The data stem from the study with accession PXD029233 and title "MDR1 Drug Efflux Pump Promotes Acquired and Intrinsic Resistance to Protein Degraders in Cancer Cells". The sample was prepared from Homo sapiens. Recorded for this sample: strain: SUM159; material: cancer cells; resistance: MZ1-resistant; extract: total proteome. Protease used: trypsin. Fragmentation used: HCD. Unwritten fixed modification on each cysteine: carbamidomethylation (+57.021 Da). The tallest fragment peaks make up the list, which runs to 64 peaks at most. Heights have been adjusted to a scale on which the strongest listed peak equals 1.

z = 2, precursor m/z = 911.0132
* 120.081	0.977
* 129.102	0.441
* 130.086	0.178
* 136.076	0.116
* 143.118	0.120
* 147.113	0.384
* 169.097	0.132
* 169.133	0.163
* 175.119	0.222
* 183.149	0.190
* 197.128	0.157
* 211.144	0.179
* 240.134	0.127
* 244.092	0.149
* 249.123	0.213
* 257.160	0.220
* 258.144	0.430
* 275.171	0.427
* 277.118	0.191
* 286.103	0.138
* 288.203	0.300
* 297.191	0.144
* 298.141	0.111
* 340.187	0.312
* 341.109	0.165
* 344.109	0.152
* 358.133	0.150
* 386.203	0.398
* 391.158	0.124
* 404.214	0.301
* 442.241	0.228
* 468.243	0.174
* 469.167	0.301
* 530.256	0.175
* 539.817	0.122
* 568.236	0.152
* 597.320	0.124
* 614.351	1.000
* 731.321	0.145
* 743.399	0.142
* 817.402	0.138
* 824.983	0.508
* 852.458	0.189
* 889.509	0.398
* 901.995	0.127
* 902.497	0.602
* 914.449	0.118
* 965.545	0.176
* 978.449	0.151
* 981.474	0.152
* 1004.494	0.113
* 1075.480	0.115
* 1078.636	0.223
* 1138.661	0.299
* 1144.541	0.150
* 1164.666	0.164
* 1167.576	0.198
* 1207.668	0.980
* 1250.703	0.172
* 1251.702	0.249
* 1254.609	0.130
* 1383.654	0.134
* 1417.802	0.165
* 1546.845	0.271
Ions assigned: 147.113 (y1 +K) | 275.171 (y2 +Q) | 404.214 (y3 +E) | 614.351 (y5 +PI) | 743.399 (y6 +E) | 824.983 (y14^2+) | 442.241 (b3 +(carb)-EIR) | 852.458 (b7) | 965.545 (b8 +L) | 539.817 (b9^2+ +L) | 1207.668 (b10 +E) | 1417.802 (b12 +PI) | 1546.845 (b13 +E) | 129.102 (y1-H2O) | 130.086 (y1-NH3) | 257.160 (y2-H2O) | 386.203 (y3-H2O) | 597.320 (y5-NH3) | 258.144 (a2) | 901.995 (parent-H2O^2+) | 902.497 (parent-NH3^2+) | 169.097 (internal-PA) | 183.149 (internal-PI-CO) | 211.144 (internal-PI) | 340.187 (internal-LEP) | 468.243 (internal-PIEQ)
Shortlist: {"(carb)-EIRPALELLEPIEQK": "about even, 55%"}